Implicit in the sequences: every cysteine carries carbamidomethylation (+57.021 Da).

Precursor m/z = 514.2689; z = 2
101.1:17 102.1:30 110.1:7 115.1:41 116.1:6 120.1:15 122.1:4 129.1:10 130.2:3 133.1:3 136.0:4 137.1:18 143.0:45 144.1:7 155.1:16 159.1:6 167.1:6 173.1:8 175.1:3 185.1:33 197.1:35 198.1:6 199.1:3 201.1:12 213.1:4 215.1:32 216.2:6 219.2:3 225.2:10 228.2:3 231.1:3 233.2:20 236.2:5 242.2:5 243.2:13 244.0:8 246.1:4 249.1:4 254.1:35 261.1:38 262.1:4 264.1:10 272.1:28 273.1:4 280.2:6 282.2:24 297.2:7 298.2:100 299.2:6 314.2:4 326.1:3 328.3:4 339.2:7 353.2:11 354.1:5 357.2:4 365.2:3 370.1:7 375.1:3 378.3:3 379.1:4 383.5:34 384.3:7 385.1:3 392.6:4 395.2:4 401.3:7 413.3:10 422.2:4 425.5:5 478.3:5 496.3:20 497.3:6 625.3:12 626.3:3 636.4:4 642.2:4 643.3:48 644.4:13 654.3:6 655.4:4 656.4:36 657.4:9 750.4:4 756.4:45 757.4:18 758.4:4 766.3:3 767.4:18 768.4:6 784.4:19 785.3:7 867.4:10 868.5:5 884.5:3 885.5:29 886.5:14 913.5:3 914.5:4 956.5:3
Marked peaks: 298.2 y2; 643.3 y5; 143.0 b2; 756.4 y6; 115.1 a2; 254.1 b3-18; 185.1 y1; 885.5 y7; 272.1 b3; 496.3 b5-18 or y4-18; 757.4 y6 M+1; 886.5 y7 M+1; 644.4 y5 M+1; 625.3 y5-18; 867.4 y7-18; 413.3 y3; 280.2 y2-18; 956.5 y8
First choice: AAELETDIR(+10)
Probability correct: 0.99
PTMs: a heavy SILAC label on R9
Mass error: +1.1 ppm
Share of listed intensity explained: 42%
Cleavages seen: 7 of 8
From protein: Pre-mRNA-processing factor 6 (PRPF6, O94906)
Neutral mass: 1026.523 Da

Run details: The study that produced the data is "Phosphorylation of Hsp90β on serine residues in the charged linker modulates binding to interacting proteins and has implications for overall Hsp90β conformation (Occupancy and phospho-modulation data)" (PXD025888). This sample is of Homo sapiens origin. Spectrometer: Orbitrap Fusion. Fragment tolerance: 0.5 m/z.